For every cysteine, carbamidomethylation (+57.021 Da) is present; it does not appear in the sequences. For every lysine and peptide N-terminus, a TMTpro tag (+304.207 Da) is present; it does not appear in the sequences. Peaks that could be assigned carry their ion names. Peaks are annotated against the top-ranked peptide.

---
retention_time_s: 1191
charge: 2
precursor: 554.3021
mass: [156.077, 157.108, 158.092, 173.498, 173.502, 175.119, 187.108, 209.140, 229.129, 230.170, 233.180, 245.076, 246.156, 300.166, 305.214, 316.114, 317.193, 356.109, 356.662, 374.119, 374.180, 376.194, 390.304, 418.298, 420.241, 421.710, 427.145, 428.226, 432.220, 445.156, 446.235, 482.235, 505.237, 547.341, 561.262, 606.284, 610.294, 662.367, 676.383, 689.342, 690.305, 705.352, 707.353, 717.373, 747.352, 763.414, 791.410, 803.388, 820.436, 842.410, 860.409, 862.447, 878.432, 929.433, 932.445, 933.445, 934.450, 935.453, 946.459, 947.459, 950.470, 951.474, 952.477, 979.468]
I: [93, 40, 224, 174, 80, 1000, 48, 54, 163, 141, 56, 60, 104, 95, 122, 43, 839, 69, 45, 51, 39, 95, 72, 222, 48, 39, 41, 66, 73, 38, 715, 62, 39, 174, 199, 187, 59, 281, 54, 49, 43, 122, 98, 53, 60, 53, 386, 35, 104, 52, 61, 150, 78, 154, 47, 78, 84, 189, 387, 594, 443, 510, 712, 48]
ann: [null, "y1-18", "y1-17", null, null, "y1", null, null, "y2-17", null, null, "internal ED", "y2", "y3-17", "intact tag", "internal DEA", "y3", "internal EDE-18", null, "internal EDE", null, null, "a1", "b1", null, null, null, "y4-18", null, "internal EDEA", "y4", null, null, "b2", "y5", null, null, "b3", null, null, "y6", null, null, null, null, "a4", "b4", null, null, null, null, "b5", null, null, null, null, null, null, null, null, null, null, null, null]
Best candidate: LEDEAAR
How sure: very high, 98%
Other candidates: none
Modifications: only the fixed ones
Molecular formula: C40[13C]7H79N11[15N]2O17
Theoretical neutral mass: 1106.5892 Da
Precursor error: +0.4 ppm
Observed mass: 1106.590 Da
Order taken from the database: none

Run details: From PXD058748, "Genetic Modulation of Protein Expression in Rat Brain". Source organism: Rattus norvegicus. Experimental condition: material: whole brain. Digested with trypsin. Instrument: Orbitrap Fusion, HCD.